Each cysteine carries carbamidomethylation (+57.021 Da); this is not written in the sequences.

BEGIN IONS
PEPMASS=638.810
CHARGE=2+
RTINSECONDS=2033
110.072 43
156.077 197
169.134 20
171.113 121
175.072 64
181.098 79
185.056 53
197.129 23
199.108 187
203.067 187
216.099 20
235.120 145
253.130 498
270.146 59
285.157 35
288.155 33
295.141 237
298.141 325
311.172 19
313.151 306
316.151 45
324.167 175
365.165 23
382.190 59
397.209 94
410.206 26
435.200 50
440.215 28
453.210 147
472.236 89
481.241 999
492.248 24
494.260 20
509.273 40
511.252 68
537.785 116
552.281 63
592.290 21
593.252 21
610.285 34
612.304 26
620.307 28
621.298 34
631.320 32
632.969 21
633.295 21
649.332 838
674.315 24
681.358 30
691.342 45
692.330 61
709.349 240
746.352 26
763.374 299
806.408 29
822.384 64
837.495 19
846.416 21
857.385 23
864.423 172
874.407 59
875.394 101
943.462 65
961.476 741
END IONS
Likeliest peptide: DSLPTNPVEAPH
Confidence: 0.99
Intensity explained: 87%
Organism: Homo sapiens
Peak labels: 110.072 immonium H, 156.077 y1+, 169.134 internal-PV-CO, 171.113 internal-PT-CO, 175.072 a2+, 181.098 internal-PT-H2O, 185.056 b2-H2O+, 197.129 internal-PV, 199.108 internal-PT, 203.067 b2+, 216.099 internal-TN, 235.120 y2-H2O+, 253.130 y2+, 288.155 a3+, 295.141 internal-PTN-H2O, 298.141 b3-H2O+, 311.172 internal-NPV, 313.151 internal-PTN, 316.151 b3+, 324.167 y3+, 382.190 y7++, 397.209 internal-PVEA, 410.206 internal-PTNP, 435.200 y4-H2O+, 440.215 internal-NPVE, 453.210 y4+, 472.236 y9-H2O++, 481.241 y9++, 494.260 internal-PVEAP, 509.273 internal-PTNPV, 537.785 y10++, 552.281 y5+, 610.285 b6-H2O+, 631.320 y6-H2O+, 649.332 y6+, 746.352 y7-NH3+, 763.374 y7+, 806.408 b8-H2O+, 846.416 y8-H2O+, 864.423 y8+, 943.462 y9-H2O+, 961.476 y9+

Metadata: Sample source (organism): Homo sapiens. Fragmentation mode: HCD.